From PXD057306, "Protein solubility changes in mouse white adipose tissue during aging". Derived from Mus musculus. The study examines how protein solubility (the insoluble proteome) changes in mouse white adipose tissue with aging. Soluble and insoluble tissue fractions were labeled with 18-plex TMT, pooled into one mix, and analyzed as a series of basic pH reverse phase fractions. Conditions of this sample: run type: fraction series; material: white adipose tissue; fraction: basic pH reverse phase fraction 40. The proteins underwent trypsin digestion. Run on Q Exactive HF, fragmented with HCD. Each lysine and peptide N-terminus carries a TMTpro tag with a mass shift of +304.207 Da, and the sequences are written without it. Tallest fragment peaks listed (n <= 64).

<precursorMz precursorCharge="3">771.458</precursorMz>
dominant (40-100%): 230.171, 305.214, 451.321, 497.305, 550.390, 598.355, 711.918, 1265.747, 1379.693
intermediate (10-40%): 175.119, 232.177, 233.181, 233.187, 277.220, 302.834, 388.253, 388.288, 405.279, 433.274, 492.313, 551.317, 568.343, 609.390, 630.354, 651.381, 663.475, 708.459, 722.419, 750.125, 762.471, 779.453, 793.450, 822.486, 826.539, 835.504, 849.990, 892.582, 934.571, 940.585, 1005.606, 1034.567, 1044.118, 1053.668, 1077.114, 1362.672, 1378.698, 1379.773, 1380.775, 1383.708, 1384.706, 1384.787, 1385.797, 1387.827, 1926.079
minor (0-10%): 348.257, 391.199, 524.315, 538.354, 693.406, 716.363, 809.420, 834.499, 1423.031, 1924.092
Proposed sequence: M(ox)YKPDLNYIVK - 0.99
Modifications: oxidation on M1
Molecular formula: C89[13C]21H177N17[15N]6O27S
Monoisotopic mass: 2311.3432 Da
Intensity explained: 31%
Backbone bonds with an ion: 7 of 10
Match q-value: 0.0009
Source protein: Collagen alpha-5(VI) chain (Col6a5, A6H584)
Taxon: Mus musculus
Neutral mass: 2311.352 Da
Annotated peaks: 305.214 cleaved tag; 391.199 int(LNY); 451.321 y1; 524.315 b3++; 550.390 y2; 551.317 b2-CH4SO; 630.354 b5++; 663.475 y3; 716.363 int(PDLNYI); 750.125 precursor-CH4SO+++; 826.539 y4; 940.585 y5; 1053.668 y6; 1265.747 y8
Likely also present: QFAALVASK [z=2] - 538.354 y2; 609.390 y3; 651.381 b3; 708.459 y4; 722.419 b4; 835.504 b5; 892.582 y6; 934.571 b6; 1005.606 b7